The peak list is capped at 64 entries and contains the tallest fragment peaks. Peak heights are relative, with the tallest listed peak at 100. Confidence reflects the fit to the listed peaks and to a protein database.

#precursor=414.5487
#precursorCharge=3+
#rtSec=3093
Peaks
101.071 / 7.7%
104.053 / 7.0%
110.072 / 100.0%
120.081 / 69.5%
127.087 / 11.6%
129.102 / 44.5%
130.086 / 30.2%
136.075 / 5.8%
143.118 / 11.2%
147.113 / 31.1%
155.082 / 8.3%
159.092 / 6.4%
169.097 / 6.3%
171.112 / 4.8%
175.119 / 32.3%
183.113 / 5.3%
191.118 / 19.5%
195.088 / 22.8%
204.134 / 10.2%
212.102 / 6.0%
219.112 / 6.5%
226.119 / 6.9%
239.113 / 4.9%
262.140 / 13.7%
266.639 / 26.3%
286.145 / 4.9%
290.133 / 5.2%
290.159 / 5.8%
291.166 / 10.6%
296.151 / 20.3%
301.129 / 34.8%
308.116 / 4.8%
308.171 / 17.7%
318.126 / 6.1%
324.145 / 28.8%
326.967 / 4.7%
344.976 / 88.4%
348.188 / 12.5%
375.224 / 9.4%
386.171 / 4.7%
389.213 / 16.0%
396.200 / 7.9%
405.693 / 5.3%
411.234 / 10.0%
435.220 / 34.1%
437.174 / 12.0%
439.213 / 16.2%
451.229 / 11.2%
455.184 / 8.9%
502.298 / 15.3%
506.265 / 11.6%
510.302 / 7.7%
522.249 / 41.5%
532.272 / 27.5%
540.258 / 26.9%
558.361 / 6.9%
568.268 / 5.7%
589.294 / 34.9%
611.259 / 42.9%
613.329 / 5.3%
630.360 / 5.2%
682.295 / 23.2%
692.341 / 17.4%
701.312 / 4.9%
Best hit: HGLMTLGPSGSGK
Chance of being right: 0.99
Molecular formula: C52H88N16O17S
Precursor error: +0.7 ppm
Taxon: Homo sapiens
Residues whose order the peaks leave open: H1-G2
Peak assignments:
104.05 imm. M
110.07 imm. H
127.09 internal GP-CO
129.10 y1-H2O
130.09 y1-NH3
143.12 internal GL-CO
147.11 y1
155.08 internal GP
171.11 internal GL
195.09 b2
204.13 y2
266.64 y6++
286.15 y7-H2O++
290.16 b3-H2O
291.17 y3
308.17 b3
348.19 y4
435.22 y5
439.21 b4
522.25 b5-H2O
532.27 y6
540.26 b5
589.29 y7

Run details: Species sampled: Homo sapiens. Recorded for this sample: material: ejaculated spermatozoa. Digestion enzyme: trypsin. Which fragmentation method? HCD.